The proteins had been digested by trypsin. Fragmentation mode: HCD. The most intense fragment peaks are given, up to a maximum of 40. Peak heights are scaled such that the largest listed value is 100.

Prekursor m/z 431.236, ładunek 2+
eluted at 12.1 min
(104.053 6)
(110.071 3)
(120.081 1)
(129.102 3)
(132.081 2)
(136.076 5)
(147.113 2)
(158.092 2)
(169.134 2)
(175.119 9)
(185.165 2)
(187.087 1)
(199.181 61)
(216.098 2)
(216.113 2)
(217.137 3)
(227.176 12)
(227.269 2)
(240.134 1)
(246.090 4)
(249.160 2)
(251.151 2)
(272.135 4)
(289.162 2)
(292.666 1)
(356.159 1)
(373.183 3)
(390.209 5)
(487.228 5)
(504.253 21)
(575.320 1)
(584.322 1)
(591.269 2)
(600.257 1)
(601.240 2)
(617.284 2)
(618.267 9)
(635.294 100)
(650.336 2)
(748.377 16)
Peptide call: LIMNTNR - 99%
Modifications: none
Elemental formula: C35H64N12O11S
Backbone bonds with an ion: 6 of 6
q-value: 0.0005
Measured neutral mass: 860.457 Da
Annotation:
(104.053 6) M immonium
(110.071 3) ?
(120.081 1) ?
(129.102 3) ?
(132.081 2) ?
(136.076 5) ?
(147.113 2) ?
(158.092 2) y1-NH3
(169.134 2) ?
(175.119 9) y1
(185.165 2) ?
(187.087 1) ?
(199.181 61) a2
(216.098 2) internal NT
(216.113 2) ?
(217.137 3) ?
(227.176 12) b2
(227.269 2) ?
(240.134 1) ?
(246.090 4) internal MN
(249.160 2) ?
(251.151 2) ?
(272.135 4) y2-NH3
(289.162 2) y2
(292.666 1) ?
(356.159 1) ?
(373.183 3) y3-NH3
(390.209 5) y3
(487.228 5) y4-NH3
(504.253 21) y4
(575.320 1) ?
(584.322 1) ?
(591.269 2) ?
(600.257 1) ?
(601.240 2) ?
(617.284 2) y5-H2O
(618.267 9) y5-NH3
(635.294 100) y5
(650.336 2) ?
(748.377 16) y6